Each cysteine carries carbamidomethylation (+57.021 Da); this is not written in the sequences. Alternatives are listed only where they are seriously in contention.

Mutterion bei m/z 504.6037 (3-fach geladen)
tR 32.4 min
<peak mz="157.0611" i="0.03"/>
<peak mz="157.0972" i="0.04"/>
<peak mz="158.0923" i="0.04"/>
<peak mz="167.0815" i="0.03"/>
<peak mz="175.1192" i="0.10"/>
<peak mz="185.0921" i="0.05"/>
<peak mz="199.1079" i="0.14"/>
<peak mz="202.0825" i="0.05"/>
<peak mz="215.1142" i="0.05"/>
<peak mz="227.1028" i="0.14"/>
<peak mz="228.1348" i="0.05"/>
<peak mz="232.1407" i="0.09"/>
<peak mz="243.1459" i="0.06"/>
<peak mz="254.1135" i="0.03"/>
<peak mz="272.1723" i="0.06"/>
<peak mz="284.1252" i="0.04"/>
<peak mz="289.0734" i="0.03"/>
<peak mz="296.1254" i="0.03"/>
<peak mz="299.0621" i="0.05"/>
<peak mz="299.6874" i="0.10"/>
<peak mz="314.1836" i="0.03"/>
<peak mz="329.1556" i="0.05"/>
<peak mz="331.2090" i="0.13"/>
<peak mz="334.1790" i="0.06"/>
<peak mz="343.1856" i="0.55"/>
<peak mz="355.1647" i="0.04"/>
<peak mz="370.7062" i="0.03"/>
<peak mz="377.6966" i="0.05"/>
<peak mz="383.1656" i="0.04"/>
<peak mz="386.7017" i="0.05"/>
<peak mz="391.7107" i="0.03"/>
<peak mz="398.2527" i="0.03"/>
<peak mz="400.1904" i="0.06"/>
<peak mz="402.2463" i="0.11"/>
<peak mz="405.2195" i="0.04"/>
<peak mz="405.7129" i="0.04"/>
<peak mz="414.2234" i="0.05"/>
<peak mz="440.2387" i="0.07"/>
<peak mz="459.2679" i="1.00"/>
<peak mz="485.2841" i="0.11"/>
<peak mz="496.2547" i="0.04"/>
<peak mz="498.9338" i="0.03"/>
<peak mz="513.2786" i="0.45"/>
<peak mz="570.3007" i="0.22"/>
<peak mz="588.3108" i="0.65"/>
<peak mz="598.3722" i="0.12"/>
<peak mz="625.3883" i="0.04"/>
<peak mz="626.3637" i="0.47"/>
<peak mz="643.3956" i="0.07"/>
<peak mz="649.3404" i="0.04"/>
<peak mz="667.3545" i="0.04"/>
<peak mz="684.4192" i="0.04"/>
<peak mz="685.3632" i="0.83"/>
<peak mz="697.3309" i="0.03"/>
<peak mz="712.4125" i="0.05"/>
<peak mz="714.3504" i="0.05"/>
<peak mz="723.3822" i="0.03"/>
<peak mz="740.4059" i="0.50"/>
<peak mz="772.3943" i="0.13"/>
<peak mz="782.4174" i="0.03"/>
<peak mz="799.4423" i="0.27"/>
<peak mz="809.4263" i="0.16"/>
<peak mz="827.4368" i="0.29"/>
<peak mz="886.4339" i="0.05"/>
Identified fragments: 459.2679: y5+, 685.3632: y7+, 588.3108: y6+, 343.1856: y7++, 740.4059: b7+, 626.3637: b6+, 513.2786: b5+, 827.4368: b8+, 799.4423: a8+, 570.3007: y6-H2O+, 809.4263: b8-H2O+, 227.1028: PE internal, 199.1079: PE-CO internal, 331.2090: y3+, 772.3943: y8+, 598.3722: a6+, 485.2841: a5+, 402.2463: y4+, 175.1192: y1+, 232.1407: y2+, 334.1790: y7-H2O++, 400.1904: b4+, 329.1556: b3+, 215.1142: y2-NH3+, 886.4339: y9+, 386.7017: y8++, 712.4125: a7+, 414.2234: b8++, 202.0825: NS internal, 228.1348: IN internal, 377.6966: y8-H2O++, 185.0921: SP internal, 405.7129: b8-NH3++, 157.0972: VG internal, 158.0923: y1-NH3+, 284.1252: PEG internal, 383.1656: b4-NH3+, 496.2547: b5-NH3+, 667.3545: y7-H2O+, 405.2195: b8-H2O++, 355.1647: PEGA internal, 167.0815: SP-H2O internal, 370.7062: b7++, 398.2527: GRAL internal, 314.1836: y3-NH3+, 723.3822: b7-NH3+
First choice: DGRALINSPEGAVGR, 0.99
PTMs: none
Molecular formula: C62H106N22O22
Mass error: +2.7 ppm
Matched intensity: 90%
Bond coverage: 12 of 14
Source protein: Deoxyribonuclease-2-alpha (DNASE2, O00115)
Position in protein: 63-77
Residues the ladder does not order: D1-R3

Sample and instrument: Organism: Homo sapiens. Digestion was done with trypsin. Fragmentation | HCD.